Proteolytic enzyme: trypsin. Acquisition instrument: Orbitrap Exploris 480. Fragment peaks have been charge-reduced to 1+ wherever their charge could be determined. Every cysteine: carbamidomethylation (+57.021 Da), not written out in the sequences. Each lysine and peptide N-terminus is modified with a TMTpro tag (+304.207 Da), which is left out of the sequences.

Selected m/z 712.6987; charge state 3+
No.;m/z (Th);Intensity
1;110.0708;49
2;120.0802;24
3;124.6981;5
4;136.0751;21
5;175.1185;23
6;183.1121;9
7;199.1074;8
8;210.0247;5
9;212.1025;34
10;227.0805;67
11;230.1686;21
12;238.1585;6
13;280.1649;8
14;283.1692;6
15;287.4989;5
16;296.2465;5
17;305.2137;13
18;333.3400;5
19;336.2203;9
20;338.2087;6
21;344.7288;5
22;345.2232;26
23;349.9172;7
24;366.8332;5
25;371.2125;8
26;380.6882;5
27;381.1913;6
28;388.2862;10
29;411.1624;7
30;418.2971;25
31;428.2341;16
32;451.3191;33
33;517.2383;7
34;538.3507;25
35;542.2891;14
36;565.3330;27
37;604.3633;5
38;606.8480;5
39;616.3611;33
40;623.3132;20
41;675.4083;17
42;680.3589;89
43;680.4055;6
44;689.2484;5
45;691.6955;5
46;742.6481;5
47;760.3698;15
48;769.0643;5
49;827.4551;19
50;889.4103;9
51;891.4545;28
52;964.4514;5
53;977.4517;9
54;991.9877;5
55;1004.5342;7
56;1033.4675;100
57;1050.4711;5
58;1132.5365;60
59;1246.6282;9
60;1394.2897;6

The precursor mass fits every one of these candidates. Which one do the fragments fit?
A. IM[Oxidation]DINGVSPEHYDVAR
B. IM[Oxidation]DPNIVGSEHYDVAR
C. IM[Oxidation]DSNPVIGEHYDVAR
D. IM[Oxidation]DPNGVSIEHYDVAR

The answer is B. The b and y ions that match come to 9 for A, 14 for B, 9 for C and 10 for D.

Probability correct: 0.99
Labelled peaks:
175.1185	y1
345.2232	y3
623.3132	y5
760.3698	y6
380.6882	y6^2
889.4103	y7
1033.4675	y9
517.2383	y9^2
1132.5365	y10
418.2971	b1
565.3330	b2
680.3589	b3
891.4545	b5
1004.5342	b6
616.3611	b3-CH4SO
827.4551	b5-CH4SO
212.1025	int PN
411.1624	int GSEH
110.0708	immonium H
136.0751	immonium Y
305.2137	whole tag